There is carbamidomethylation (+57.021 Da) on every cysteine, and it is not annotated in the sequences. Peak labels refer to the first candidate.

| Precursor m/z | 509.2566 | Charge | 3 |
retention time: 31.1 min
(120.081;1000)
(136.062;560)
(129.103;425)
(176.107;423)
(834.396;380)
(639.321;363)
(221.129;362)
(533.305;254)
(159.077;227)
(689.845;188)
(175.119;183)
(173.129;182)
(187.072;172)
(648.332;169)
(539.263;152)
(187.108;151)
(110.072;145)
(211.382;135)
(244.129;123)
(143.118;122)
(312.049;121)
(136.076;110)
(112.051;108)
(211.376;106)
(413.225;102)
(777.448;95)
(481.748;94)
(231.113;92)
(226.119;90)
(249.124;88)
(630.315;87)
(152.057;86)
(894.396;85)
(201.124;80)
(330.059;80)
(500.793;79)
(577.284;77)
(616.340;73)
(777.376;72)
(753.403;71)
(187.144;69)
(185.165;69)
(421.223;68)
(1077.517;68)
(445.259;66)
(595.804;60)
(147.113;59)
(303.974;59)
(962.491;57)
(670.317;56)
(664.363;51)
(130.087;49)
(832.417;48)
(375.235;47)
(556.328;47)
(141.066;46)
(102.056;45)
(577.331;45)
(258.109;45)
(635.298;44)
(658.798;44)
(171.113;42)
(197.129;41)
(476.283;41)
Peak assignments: 175.119 = y1, 375.235 = y3, 476.283 = y4, 533.305 = y5, 648.332 = y6, 777.376 = y7, 834.396 = y8, 962.491 = y9, 481.748 = y9^2+, 1077.517 = y10, 539.263 = y10^2+, 595.804 = y11^2+, 639.321 = y12^2+, 689.845 = y13^2+, 249.124 = b2, 630.315 = y6-H2O, 231.113 = b2-H2O, 221.129 = a2, 141.066 = internal GT-H2O, 159.077 = internal GT, 173.129 = internal SL-CO, 187.072 = internal GE, 201.124 = internal SL, 244.129 = internal DK, 102.056 = imm(E), 120.081 = imm(F)
Top candidate: FTSLDKGEN[Deamidated]GTLSR, probability 99%
Chemical formula: C64H104N18O25; Calculated monoisotopic mass: 1524.7420 Da; Error: +3.9 ppm; Explained intensity: 53%; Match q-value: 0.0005; Protein's organism: Mus musculus; Neutral mass: 1524.748 Da

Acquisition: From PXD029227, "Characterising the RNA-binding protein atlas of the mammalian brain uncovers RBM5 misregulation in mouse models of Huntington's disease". The sample was taken from Mus musculus. Sample details: material: brain hemisphere dissociated cells; genotype: wild type (R6/2 littermate); treatment: UV cross-linked (254 nm); extract: oligo(dT) pull-down of RNA-bound peptides; method: Q Exactive HF, C18 nanoLC, DDA. Protease: trypsin. Dissociation method: HCD.